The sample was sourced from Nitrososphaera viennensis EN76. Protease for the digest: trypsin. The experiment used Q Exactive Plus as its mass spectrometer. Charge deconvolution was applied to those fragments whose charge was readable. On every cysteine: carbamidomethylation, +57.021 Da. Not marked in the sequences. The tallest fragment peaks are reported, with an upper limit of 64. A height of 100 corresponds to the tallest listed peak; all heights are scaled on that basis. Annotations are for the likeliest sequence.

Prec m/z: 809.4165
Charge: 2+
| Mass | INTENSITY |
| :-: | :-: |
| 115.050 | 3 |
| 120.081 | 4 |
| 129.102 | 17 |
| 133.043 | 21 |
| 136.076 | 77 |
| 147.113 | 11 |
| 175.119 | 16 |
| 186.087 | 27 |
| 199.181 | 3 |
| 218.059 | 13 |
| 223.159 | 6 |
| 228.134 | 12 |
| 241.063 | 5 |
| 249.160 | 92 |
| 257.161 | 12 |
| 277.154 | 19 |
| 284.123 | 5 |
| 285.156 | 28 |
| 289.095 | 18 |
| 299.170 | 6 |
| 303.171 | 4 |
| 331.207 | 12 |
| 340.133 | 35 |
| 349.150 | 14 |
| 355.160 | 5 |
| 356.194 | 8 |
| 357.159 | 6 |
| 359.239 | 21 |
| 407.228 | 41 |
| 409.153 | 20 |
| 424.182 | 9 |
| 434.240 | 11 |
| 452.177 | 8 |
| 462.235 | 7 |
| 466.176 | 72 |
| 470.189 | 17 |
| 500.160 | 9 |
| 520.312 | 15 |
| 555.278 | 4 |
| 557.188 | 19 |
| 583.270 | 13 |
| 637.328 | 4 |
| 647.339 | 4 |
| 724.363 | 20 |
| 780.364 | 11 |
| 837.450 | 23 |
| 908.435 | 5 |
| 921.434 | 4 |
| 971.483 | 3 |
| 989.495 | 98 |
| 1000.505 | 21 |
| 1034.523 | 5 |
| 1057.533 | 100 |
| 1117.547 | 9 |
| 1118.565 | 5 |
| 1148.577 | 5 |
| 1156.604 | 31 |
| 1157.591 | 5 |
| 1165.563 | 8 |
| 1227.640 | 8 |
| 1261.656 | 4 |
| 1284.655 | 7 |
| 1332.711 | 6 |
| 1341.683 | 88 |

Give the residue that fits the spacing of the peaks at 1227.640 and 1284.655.
gap=57.015; residue=glycine (G); residue mass=57.021

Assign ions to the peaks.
{"115.05": "internal GG", "136.08": "imm Y", "175.12": "y1", "186.09": "internal GGA", "228.13": "internal IGG", "249.16": "a2", "277.15": "b2", "285.16": "internal GGAV", "299.17": "internal IGGA", "359.24": "y3", "434.24": "a5", "462.24": "b5", "637.33": "y5", "724.36": "y6", "837.45": "y7", "1000.51": "y8", "1057.53": "y9", "1156.60": "y10", "1227.64": "y11", "1284.66": "y12", "1341.68": "y13"}

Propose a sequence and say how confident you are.
YIGGAVGYISYDAIR (confidence 0.99)

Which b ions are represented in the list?
b2 and b5.

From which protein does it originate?
anthranilate synthase (trpE, A0A060HGE2), residues 105 to 119.

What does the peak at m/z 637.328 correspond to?
m/z 637.328 corresponds to y5, i.e. the last 5 residues (YDAIR), charge 1+.